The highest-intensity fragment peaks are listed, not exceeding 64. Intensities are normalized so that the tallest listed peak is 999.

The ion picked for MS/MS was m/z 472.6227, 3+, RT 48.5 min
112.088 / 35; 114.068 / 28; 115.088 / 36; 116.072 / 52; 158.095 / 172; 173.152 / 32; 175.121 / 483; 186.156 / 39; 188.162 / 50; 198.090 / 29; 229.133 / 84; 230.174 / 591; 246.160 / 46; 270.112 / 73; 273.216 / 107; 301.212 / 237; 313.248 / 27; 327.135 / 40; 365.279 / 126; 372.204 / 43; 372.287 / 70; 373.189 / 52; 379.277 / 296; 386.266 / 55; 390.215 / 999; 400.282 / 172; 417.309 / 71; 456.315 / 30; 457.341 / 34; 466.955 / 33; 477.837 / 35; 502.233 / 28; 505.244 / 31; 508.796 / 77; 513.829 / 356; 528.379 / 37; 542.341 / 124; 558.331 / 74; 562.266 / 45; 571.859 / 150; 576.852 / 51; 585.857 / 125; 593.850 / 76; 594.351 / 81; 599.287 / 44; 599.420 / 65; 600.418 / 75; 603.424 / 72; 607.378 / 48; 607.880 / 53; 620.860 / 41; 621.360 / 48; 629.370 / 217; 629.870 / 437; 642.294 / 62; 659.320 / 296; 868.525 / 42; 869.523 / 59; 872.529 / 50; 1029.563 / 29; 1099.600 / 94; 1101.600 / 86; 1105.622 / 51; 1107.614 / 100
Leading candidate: (tmt)-AVK(tmt)PGDGSAR
Certainty: secure, 99%
Modifications: a TMT 6/10/11-plex tag on the N-terminus and a TMT 6/10/11-plex tag on K3; Elemental formula: C55[13C]8H108N16[15N]2O18; Precursor error: +11.6 ppm; Explained intensity: 65%; Bonds covered: 9 of 9; Precursor neutral mass: 1414.846 Da; Cleavage: one end was not made by the enzyme
Assignments: 390.215 y4 | 230.174 intact tag | 175.121 y1 | 513.829 b6++ | 659.320 y7 | 379.277 b3++ | 301.212 b1 | 400.282 b2 | 158.095 y1-NH3 | 585.857 b8++ | 542.341 b7++ | 273.216 a1 | 229.133 y2-NH3 | 508.796 y8++ | 558.331 y9++ | 270.112 int. PGD | 372.287 a2 | 642.294 y7-NH3 | 373.189 y4-NH3 | 576.852 b8-H2O++ | 246.160 y2 | 562.266 y6 | 372.204 y4-H2O | 327.135 int. PGDG | 112.088 Imm-R-NH3 | 457.341 int. VK(tmt) | 505.244 y5 | 456.315 b5++

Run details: Species: Desulfitobacterium hafniense DCB-2. Experimental condition: strain: DCB-2; material: cells; extract: OFF-Gel peptide fraction; fraction: 12. Digestion enzyme: trypsin. MS2 spectra: HCD, acquired on Orbitrap Fusion Lumos.